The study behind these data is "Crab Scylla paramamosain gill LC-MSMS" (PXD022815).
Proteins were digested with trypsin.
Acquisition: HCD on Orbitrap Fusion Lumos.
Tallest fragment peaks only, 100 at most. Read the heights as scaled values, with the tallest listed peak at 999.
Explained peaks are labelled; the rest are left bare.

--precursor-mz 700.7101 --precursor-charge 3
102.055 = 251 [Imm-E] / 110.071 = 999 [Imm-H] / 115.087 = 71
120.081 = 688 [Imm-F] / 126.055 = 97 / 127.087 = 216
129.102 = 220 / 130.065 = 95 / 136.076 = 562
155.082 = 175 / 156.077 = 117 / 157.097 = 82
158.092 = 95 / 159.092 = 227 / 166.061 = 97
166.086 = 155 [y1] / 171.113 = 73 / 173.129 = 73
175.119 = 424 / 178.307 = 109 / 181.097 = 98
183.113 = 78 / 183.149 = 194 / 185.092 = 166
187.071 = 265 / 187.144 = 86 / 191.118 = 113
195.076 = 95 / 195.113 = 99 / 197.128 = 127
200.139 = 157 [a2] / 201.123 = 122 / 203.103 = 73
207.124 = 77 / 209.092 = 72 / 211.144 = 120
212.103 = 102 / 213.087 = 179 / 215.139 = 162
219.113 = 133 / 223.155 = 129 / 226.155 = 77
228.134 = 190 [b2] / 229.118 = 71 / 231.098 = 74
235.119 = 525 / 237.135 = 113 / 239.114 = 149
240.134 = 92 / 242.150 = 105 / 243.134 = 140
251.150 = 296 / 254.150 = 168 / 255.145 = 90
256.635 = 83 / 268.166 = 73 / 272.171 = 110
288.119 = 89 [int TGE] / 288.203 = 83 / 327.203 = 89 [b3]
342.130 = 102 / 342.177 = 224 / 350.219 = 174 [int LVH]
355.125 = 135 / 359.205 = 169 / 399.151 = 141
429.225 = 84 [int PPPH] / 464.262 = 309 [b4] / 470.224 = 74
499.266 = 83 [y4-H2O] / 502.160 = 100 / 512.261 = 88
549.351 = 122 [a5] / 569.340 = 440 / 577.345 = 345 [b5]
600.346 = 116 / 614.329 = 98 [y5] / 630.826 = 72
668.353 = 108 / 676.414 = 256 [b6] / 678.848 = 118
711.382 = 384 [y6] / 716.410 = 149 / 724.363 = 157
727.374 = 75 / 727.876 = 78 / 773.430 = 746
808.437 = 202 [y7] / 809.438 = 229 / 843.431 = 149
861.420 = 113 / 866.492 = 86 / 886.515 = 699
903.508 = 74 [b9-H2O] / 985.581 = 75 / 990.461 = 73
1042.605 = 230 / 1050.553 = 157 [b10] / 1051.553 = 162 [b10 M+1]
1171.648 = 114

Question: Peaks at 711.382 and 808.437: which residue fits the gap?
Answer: Gap of 97.055 observed, consistent with residue mass 97.053 for proline (P).

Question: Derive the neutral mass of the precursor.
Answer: 2099.108 Da, where the mass equals 3 times (m/z − 1.00728).

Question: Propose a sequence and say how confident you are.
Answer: NLVHLVSTGEIEPPPHTIF (confidence 99%)